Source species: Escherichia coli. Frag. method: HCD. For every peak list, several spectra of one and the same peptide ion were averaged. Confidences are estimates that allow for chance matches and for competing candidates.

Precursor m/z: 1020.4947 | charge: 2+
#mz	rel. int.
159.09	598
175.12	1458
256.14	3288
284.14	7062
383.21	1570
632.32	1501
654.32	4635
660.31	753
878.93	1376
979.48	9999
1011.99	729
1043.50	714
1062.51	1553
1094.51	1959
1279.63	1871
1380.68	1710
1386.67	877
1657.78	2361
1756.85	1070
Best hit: PWVGGYTGKDPLDNTYTR
Reliability: 90%
Chemical formula: C92H134N24O29
Calculated monoisotopic mass: 2038.9749 Da
From protein: Periplasmic oligopeptide-binding protein OppA (oppA, P23843)
Peak identities: 175.12 -> y(1) +R; 654.32 -> y(5); 979.48 -> y(8) +PLD; 1094.51 -> y(9) +D; 1279.63 -> y(11) +GK; 1380.68 -> y(12) +T; 1657.78 -> y(15) +GGY; 1756.85 -> y(16) +V; 878.93 -> y(16) 2+; 284.14 -> b(2) +PW; 383.21 -> b(3) +V; 660.31 -> b(6) +GGY; 1386.67 -> b(13); 1043.50 -> b(10)-H2O; 256.14 -> a(2); 632.32 -> a(6); 1011.99 -> precursor-NH3 2+; 159.09 -> Imm-W